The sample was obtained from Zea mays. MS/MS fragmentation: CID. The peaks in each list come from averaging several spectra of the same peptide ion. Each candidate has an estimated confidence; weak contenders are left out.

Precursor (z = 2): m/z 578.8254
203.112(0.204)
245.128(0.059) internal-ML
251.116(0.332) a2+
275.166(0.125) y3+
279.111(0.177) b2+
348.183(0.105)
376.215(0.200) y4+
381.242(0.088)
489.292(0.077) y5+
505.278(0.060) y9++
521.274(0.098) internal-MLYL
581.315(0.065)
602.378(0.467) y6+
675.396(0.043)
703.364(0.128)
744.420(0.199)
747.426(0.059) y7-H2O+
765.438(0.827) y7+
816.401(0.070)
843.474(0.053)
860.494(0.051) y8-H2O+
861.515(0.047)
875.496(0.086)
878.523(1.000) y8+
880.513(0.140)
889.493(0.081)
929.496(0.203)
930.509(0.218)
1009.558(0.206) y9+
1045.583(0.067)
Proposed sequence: FMLYLITAGK (confidence 99%)
PTMs: none; Theoretical neutral mass: 1155.6362 Da